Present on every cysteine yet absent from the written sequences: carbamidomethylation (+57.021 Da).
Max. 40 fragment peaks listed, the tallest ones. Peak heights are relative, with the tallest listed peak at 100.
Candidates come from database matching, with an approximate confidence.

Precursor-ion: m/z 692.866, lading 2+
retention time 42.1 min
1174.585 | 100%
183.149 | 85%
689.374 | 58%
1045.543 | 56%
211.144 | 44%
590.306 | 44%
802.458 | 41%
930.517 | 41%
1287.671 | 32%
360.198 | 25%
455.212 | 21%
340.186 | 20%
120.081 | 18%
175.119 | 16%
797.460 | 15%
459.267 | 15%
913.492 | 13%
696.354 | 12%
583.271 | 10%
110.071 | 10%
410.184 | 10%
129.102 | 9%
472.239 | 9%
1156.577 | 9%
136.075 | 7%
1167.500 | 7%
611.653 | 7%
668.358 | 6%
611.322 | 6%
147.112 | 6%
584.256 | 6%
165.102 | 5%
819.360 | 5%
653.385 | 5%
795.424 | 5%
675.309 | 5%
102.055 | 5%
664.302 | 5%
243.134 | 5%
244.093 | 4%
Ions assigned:
ion	m/z
imm. E	102.055
y1	175.119
a2	183.149
b2	211.144
int. LE	243.134
int. DQ	244.093
b3	340.186
y3	360.198
b4	455.212
y4	459.267
b5	583.271
y5	590.306
a6	668.358
y6	689.374
b6	696.354
b7	795.424
y7	802.458
y8-NH3	913.492
y8	930.517
y9	1045.543
y10-H2O	1156.577
y10	1174.585
y11	1287.671
Likeliest peptide: PLEDQLVMVGQR
ID confidence: high
PTMs: none | Monoisotopic mass: 1383.7180 Da | Intensity explained: 83% | Cleavages seen: 10 of 11 | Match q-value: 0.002 | Protein: Myosin-binding protein C, cardiac-type (MYBPC3, Q14896) | Species: Homo sapiens

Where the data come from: The origin of the sample is Homo sapiens. Cleaved with trypsin. Note that the data were acquired on Q Exactive with HCD fragmentation.